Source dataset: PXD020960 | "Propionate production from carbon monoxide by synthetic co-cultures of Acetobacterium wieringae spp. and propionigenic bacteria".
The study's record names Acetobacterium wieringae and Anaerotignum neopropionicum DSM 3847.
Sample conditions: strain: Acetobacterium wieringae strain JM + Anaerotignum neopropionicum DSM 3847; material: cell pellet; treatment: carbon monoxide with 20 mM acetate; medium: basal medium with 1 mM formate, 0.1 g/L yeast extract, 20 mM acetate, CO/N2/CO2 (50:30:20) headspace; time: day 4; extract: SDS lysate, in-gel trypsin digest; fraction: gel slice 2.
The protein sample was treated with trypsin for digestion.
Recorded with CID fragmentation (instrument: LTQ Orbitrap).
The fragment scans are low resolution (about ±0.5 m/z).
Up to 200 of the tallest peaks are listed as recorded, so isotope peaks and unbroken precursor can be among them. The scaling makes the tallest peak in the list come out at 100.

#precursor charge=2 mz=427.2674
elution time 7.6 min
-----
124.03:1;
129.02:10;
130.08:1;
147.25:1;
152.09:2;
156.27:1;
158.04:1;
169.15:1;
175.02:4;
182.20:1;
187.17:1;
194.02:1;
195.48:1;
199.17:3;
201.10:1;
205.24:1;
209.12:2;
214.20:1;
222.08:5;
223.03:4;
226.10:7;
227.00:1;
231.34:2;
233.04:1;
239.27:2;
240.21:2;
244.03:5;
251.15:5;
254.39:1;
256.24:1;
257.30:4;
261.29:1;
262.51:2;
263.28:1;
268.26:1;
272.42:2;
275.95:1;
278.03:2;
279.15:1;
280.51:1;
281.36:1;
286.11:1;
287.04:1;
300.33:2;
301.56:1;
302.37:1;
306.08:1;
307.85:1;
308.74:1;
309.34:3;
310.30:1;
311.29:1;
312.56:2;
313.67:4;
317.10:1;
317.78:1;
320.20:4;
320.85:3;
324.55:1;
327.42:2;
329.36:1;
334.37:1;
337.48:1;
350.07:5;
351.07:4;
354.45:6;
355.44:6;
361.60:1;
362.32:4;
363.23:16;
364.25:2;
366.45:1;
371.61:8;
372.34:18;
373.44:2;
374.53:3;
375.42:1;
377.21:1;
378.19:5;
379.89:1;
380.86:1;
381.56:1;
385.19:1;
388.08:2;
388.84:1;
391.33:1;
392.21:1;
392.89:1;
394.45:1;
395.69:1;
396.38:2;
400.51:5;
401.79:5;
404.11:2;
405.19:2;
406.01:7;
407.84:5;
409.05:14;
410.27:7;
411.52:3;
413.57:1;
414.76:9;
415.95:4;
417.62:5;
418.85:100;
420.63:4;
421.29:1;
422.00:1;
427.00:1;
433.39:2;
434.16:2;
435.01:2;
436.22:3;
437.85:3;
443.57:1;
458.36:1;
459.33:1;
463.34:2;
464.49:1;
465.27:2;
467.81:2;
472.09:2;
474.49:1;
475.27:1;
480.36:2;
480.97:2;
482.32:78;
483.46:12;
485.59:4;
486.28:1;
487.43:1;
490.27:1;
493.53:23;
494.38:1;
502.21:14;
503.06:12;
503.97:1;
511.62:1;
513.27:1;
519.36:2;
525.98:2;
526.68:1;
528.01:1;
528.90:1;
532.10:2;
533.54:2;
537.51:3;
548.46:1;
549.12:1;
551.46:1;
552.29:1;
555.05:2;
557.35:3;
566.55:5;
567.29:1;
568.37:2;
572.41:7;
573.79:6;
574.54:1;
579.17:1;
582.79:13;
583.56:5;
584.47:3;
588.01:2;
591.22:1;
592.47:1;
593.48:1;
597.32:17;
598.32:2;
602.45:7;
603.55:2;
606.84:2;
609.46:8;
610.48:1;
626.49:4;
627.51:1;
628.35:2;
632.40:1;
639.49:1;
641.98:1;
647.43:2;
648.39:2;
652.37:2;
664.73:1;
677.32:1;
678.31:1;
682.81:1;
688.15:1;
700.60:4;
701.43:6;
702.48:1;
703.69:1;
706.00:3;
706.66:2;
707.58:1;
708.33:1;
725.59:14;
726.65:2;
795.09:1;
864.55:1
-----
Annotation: 482.32 (y4) | 372.34 (b3) | 597.32 (y5) | 363.23 (y6^2+) | 725.59 (y6) | 483.46 (y4 13C) | 257.30 (b2) | 240.21 (b2-NH3) | 726.65 (y6 13C) | 598.32 (y5 13C) | 373.44 (b3 13C)
Likeliest peptide: KKDPIPR (highly likely, 95%)
PTMs: none
Elemental formula: C38H68N12O10
Monoisotopic mass: 852.5181 Da
Mass error: +2.5 ppm
Bond coverage: 3 of 6
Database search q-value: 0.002
Measured neutral mass: 852.520 Da